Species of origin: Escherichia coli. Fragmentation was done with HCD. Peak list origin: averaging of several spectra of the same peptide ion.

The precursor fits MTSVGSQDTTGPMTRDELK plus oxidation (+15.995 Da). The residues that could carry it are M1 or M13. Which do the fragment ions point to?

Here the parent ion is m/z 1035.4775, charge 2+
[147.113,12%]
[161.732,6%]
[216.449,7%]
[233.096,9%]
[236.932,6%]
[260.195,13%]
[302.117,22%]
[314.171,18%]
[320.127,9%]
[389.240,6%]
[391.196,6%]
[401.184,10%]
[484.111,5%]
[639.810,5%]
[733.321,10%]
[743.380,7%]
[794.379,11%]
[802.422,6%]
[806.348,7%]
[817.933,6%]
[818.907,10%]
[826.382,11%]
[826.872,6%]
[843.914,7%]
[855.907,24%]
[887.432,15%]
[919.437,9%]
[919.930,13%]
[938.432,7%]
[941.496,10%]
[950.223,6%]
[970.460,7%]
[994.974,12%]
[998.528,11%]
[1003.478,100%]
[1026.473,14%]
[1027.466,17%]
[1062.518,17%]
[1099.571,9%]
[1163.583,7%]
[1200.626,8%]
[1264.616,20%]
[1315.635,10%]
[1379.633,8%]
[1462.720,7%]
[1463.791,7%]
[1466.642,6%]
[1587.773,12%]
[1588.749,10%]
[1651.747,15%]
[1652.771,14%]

The signal assigned to y9 at 1062.518, y11 at 1264.616 and y15 at 1651.747 is compatible with M13 and not with M1. The residue carrying it is M13: MTSVGSQDTTGPM(ox)TRDELK.

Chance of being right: 0.99
Marked peaks:
y1 147.11
b2 233.10
y2 260.20
b3-H2O 302.12
b3 320.13
y3 389.24
b4-H2O 401.18
y6-H2O 743.38
y15-CH4SO^2+ 794.38
b8 806.35
y15^2+ 826.38
y15^2+ 13C 826.87
y17-CH4SO^2+ 887.43
y17^2+ 919.44
y17^2+ 13C 919.93
y8-CH4SO 941.50
y9-CH4SO 998.53
precursor-CH4SO^2+ 1003.48
precursor-H2O^2+ 1026.47
y9 1062.52
y10-CH4SO 1099.57
y10 1163.58
y11-CH4SO 1200.63
y11 1264.62
y12-CH4SO 1315.64
y12 1379.63
y15-CH4SO 1587.77
y15 1651.75
y15 13C 1652.77